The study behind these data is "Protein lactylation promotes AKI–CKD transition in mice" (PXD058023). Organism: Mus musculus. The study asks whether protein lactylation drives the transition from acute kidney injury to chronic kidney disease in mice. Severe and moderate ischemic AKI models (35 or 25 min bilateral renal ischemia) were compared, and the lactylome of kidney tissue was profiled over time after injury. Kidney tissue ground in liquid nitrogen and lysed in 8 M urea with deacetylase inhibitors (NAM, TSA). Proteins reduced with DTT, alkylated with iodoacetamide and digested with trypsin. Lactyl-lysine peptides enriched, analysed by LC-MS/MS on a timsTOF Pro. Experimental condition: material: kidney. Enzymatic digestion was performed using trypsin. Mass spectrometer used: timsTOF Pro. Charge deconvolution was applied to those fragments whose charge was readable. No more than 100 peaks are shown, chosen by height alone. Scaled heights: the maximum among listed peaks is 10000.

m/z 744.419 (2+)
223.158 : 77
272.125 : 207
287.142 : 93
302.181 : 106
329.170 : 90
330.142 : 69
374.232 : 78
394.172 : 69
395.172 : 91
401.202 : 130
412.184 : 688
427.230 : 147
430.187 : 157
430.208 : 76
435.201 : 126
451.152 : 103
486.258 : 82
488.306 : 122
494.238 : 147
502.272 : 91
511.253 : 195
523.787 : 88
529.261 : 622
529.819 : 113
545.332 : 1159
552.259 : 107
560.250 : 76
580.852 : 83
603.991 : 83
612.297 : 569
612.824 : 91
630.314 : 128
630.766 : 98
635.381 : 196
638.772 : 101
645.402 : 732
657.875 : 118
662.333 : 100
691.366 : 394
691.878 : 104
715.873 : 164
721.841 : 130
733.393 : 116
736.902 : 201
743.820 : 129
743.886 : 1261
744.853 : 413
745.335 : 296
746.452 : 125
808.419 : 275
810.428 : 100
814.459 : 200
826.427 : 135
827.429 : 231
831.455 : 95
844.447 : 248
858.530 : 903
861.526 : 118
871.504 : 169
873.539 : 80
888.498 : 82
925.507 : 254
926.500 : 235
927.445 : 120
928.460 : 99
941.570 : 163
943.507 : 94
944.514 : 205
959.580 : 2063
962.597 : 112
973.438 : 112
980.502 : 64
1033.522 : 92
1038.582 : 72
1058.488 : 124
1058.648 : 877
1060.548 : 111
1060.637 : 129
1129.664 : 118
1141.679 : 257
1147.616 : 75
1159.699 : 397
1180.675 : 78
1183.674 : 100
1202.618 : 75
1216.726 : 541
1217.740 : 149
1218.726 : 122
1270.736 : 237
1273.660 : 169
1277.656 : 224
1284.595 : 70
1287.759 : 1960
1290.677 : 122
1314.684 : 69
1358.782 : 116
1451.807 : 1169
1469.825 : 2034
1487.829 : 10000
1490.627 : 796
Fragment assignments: y4 488.306; y5 545.332; y7 858.530; y8 959.580; y9 1058.648; y9++ 529.819; y10 1159.699; y11 1216.726; y12 1287.759; y13 1358.782; b3 272.125; b5 430.187; b6 529.261; b7 630.314; b8 844.447; b9 943.507; y8-H2O 941.570; y10-H2O 1141.679; y12-NH3 1270.736; y12-H2O++ 635.381; b5-H2O 412.184; b6-H2O 511.253; b7-H2O 612.297; b8-H2O 826.427; b8-NH3 827.429; b9-H2O 925.507; b12-H2O++ 612.824; precursor 1487.829
Proposed sequence: EAAGTVTK[+86.0368]VGELVK, 90%
Modified residues: hydroxyisobutyrylation on K8
Formula: C65H114N16O23
Calculated mass: 1486.8243 Da
Share of listed intensity explained: 61%
Bond coverage: 10 of 13
From protein: Sorbitol dehydrogenase (Sord, Q64442)
Protein's organism: Mus musculus
Neutral mass: 1486.823 Da